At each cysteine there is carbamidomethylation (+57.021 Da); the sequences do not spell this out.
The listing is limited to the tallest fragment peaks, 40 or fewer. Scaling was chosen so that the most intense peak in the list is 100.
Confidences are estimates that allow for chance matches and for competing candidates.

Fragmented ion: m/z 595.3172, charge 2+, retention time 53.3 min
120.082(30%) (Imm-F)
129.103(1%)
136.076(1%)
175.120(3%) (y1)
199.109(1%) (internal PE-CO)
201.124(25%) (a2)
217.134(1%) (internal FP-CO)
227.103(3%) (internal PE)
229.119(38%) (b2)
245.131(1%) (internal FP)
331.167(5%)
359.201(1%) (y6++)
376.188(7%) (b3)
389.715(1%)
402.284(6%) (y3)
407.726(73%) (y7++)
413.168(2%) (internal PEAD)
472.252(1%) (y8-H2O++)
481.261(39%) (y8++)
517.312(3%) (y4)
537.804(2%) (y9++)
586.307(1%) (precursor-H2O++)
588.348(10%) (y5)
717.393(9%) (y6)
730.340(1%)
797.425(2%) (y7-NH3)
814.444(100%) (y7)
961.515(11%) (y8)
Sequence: DLFPEADKVR (very strong, 99%)
Modified residues: none; Calculated mass: 1188.6139 Da; Error: +5.0 ppm; Share of listed intensity explained: 97%; Bonds covered: 8 of 9; Order not shown by the fragments: K8-V9

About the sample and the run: The analysed material came from Homo sapiens. Peptides were fragmented with HCD.